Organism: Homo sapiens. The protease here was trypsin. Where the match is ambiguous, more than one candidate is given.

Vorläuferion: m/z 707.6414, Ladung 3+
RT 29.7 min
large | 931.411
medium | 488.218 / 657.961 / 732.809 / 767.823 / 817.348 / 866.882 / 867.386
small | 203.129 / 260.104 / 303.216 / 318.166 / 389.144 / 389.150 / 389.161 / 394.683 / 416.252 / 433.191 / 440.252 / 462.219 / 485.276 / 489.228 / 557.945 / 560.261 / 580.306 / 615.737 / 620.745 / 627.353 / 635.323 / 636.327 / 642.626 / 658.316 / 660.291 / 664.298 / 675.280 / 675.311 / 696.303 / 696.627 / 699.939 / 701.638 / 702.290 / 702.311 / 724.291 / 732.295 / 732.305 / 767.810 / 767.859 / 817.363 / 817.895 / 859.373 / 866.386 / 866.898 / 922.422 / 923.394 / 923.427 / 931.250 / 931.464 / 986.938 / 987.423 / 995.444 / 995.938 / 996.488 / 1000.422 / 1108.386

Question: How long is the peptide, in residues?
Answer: The peptide has 18 residues.

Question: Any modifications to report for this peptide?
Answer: Yes, list phosphorylation on Y10.

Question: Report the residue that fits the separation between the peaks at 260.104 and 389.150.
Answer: Here the gap is 129.046, a match for glutamate (E) with its residue mass of 129.043.

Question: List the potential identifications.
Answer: MQEVVANLQY(+79.97)DDGSGMKR [almost certain]

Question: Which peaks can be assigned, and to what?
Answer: 303.216 [y2]; 635.323 [y6]; 318.166 [y6(2+)]; 433.191 [y8(2+)]; 675.280 [y11(2+)]; 732.305 [y12(2+)]; 767.823 [y13(2+)]; 817.363 [y14(2+)]; 866.882 [y15(2+)]; 931.411 [y16(2+)]; 995.444 [y17(2+)]; 260.104 [b2]; 389.150 [b3]; 488.218 [b4]; 658.316 [b6]; 922.422 [y16-18(2+)]; 986.938 [y17-17(2+)]; 996.488 [b9-17]; 701.638 [precursor-18(3+)]; 732.809 [y12(2+) M+1]; 867.386 [y15(2+) M+1]; 995.938 [y17(2+) M+1]